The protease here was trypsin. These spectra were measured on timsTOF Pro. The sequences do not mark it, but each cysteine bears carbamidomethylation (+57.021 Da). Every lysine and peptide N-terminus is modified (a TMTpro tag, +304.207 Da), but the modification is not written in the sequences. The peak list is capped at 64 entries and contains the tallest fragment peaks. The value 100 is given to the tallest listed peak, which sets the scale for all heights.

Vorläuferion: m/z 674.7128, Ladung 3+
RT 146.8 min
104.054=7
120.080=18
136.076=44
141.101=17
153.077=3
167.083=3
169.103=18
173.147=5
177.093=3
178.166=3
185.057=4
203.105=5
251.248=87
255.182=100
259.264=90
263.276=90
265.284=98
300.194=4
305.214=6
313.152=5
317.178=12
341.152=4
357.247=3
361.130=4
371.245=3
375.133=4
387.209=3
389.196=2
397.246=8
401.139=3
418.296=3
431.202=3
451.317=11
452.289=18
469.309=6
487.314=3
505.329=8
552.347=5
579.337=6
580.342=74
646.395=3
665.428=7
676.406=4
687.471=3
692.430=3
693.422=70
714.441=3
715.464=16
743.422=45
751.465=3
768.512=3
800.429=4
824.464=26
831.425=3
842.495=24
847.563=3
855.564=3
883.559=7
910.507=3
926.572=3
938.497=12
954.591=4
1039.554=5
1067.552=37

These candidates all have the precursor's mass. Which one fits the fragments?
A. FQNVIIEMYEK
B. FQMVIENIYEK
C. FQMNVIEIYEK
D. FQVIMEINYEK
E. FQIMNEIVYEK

E - FQIMNEIVYEK. Count the b and y ions that match: 4 for A, 4 for B, 4 for C, 4 for D and 9 for E.

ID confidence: 0.99
What each peak is: 104.054: immonium M; 120.080: immonium F; 136.076: immonium Y; 305.214: whole tag; 375.133: internal MNE; 451.317: y1+; 452.289: b1+; 552.347: a2+; 580.342: b2+; 665.428: a3+; 676.406: b3-NH3+; 693.422: b3+; 743.422: y3+; 824.464: b4+; 842.495: y4+; 910.507: a5+; 938.497: b5+; 1039.554: a6+; 1067.552: b6+